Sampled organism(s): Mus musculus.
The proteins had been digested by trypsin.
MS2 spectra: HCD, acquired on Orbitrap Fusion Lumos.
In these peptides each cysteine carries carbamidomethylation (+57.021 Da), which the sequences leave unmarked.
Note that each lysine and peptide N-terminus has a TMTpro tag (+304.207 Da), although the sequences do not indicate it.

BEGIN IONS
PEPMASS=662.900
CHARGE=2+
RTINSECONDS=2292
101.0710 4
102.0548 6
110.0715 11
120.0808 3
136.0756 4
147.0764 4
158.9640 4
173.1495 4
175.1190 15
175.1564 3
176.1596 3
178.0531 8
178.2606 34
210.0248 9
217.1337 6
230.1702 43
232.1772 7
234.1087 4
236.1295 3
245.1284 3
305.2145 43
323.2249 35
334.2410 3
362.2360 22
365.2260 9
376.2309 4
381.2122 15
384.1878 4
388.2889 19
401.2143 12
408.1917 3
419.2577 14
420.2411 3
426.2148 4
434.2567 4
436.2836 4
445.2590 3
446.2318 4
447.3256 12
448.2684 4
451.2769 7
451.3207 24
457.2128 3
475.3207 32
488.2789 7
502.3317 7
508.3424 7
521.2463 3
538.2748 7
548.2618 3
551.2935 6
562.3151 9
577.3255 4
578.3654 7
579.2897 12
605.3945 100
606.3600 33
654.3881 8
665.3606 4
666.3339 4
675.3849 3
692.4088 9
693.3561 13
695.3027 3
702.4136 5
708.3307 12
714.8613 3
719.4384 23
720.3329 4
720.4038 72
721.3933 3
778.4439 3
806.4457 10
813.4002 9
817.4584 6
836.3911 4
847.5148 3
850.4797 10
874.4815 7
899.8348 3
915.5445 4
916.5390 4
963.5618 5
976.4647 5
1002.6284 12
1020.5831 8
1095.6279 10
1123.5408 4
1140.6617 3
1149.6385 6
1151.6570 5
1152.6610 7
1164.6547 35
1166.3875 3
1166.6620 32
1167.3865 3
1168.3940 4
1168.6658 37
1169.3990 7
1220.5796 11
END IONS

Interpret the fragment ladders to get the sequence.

The precursor appears at m/z 662.900 with charge 2+; its neutral mass is 1323.785 Da.

y ladder, read from the C-terminal end, beginning with water plus a proton (19.018):
y1 451.3207: +432.3029 = K(+304.21)
y2 508.3424: +57.0217 = G
y3 605.3945: +97.0521 = P
y4 719.4384: +114.0439 = N
y5 850.4797: +131.0413 = M
y6 963.5618: +113.0821 = L/I
From: last y ion; to: whole peptide (MH+); difference: 361.23 = G with the terminal +304.21

The b series goes from the N-terminus, and its starting value is a proton (1.007):
b1 362.2360: +361.2287 = G with the terminal +304.21
b2 475.3207: +113.0847 = L/I
b3 606.3600: +131.0393 = M
b4 720.4038: +114.0438 = N
b5 817.4584: +97.0546 = P
b6 874.4815: +57.0231 = G
Subtracting water and the last b ion from MH+: 432.30 = K(+304.21)

With a calculated mass of 1323.783 Da, GLMNPGK is the matched peptide. Caveat: nothing in these steps tells L from I.

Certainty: high, 99%
Annotation:
ion	m/z
tag ion	305.2145
a1+	334.2410
b1+	362.2360
a2+	447.3256
y1+	451.3207
b2+	475.3207
y2+	508.3424
a3+	578.3654
y3+	605.3945
b3+	606.3600
precursor-NH3++	654.3881
a4+	692.4088
y4-NH3+	702.4136
y4+	719.4384
b4+	720.4038
b5+	817.4584
y5+	850.4797
b6+	874.4815
y6+	963.5618